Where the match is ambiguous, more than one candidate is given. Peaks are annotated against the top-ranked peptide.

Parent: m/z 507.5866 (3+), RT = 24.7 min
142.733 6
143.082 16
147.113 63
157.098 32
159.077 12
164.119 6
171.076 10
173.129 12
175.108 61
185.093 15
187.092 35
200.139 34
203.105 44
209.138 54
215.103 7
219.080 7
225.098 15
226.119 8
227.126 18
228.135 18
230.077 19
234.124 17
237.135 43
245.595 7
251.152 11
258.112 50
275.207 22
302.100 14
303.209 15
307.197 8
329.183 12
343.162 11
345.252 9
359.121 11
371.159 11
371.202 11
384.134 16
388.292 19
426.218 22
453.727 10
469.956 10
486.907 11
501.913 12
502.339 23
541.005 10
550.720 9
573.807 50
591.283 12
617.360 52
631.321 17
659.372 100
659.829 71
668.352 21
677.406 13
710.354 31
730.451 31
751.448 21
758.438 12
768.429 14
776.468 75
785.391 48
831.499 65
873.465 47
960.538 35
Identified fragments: 147.11 y1 +K, 275.21 y2 +K, 388.29 y3 +L, 502.34 y4 +N, 617.36 y5 +D, 730.45 y6 +L, 831.50 y7 +T, 960.54 y8 +E, 573.81 y10^2 +GE, 631.32 y11^2 +N[Deamidated], 659.83 y12^2 +G, 710.35 y13^2 +T, 203.11 b2 +TT, 185.09 b2-H2O, 175.11 a2, 501.91 p-NH3^3, 230.08 internal-GN[Deamidated]G, 302.10 internal-N[Deamidated]GE, 343.16 internal-LDN, 359.12 internal-GN[Deamidated]GE
Putative peptide: TTGN[Deamidated]GEETLDNLKK (confidence 99%)
Modified residues: deamidation on N4; Molecular formula: C62H105N17O27; Precursor error: +0.9 ppm; Bond coverage: 12 of 13; Precursor neutral mass: 1519.738 Da; Order taken from the database: G5-E6

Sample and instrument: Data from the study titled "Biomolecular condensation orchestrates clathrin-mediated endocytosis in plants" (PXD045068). The specimen is from Arabidopsis thaliana. Sample conditions: strain: PSB-D; material: cell suspension culture. Digestion was done with trypsin. These spectra were measured on Q Exactive.